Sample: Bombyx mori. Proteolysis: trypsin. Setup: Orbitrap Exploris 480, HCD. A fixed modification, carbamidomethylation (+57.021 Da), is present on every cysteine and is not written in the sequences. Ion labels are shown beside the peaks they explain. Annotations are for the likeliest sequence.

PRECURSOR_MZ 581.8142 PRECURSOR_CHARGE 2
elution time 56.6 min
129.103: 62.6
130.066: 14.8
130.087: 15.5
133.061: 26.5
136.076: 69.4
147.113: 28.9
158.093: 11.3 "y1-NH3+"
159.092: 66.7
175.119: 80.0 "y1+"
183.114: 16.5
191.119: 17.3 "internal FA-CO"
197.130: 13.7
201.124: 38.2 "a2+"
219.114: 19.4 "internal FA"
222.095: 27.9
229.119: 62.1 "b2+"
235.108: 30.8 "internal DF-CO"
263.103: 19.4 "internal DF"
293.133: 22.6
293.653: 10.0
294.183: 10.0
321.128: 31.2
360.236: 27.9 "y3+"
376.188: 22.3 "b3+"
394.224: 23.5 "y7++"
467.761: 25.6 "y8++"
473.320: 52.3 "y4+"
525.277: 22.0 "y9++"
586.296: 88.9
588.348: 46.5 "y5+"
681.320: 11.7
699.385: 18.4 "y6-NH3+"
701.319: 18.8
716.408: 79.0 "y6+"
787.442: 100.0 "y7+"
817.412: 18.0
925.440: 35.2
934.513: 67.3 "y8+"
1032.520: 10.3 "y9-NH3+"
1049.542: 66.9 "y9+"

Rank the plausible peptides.
IDFAQDIGKR 99%